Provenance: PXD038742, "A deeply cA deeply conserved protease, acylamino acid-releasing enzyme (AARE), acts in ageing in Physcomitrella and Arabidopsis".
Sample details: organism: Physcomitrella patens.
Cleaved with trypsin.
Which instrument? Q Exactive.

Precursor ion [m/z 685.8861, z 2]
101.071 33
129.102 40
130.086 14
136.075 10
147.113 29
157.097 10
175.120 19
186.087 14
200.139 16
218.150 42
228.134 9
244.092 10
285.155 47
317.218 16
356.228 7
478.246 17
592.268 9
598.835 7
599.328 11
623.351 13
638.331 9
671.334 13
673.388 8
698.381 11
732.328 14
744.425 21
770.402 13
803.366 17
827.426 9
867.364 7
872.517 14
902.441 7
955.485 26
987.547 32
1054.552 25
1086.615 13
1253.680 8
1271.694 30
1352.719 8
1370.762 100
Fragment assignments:
  101.071 immonium Q
  129.102 a2
  130.086 y1-NH3
  147.113 y1
  157.097 b2
  186.087 int GQ
  200.139 y2-H2O
  218.150 y2
  228.134 int QV
  285.155 b3
  317.218 y3
  478.246 b9++
  598.835 y11-H2O++
  599.328 y11-NH3++
  673.388 y6
  698.381 b7
  744.425 y7
  827.426 b8
  872.517 y8
  955.485 b9
  987.547 y9
  1054.552 b10
  1086.615 y10
  1253.680 y12-H2O
  1271.694 y12
  1370.762 parent
Peptide matches:
* VGQVDKAEQVVAK [99%]
Formula: C59H103N17O20 | Calculated monoisotopic mass: 1369.7565 Da | Mass error: +0.8 ppm | Bond coverage: 12 of 12 | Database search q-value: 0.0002 | Precursor neutral mass: 1369.758 Da | Order not fixed by the main ion series: none